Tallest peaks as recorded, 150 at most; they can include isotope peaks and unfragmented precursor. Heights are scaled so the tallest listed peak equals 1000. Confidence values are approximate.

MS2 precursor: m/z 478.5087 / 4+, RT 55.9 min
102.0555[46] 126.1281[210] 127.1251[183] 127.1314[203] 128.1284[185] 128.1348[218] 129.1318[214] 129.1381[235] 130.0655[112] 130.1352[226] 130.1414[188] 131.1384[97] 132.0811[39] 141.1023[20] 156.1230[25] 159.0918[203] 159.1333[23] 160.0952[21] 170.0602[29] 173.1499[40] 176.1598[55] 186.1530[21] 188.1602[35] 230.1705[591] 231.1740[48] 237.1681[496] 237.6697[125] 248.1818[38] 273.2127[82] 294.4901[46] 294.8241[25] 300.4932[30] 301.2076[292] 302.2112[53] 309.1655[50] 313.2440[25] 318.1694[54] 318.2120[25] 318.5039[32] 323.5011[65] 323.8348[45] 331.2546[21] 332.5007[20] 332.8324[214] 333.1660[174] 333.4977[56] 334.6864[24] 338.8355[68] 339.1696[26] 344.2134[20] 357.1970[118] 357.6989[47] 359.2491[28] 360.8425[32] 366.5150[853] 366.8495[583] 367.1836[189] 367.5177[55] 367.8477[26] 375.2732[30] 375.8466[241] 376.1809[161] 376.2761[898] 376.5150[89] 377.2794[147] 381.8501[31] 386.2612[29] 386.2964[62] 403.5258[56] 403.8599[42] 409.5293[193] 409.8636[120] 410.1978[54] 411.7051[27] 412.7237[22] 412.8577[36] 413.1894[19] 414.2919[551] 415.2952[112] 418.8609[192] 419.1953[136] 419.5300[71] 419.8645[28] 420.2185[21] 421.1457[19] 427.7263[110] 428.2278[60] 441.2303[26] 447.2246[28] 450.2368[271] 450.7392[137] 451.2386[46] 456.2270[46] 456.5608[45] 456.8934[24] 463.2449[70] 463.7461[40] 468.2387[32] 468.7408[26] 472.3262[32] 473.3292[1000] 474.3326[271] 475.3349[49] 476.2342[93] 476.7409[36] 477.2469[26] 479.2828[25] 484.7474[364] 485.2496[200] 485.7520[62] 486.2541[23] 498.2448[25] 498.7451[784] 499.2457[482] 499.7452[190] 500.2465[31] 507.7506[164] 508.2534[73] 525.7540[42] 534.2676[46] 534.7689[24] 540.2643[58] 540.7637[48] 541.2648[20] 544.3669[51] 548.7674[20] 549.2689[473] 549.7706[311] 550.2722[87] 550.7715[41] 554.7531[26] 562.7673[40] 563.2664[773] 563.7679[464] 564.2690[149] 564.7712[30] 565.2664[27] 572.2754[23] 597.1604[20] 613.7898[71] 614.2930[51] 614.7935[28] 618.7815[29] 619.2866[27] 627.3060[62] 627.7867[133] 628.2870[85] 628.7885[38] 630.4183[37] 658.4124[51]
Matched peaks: none
Possible sequences: not identified

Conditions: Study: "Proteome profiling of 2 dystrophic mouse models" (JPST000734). Species of origin: Mus musculus. Conditions of this sample: strain: C57BL/6 background; material: tibialis anterior muscle; health: mixed: healthy and Duchenne muscular dystrophy models; time: 16 weeks of age; multiplexed genotypes: wild type, mdx, mdx52 (3 mice each); fraction: IEF fraction 59. The protease used was trypsin. Peptides were fragmented with HCD and the spectra were recorded on Q Exactive.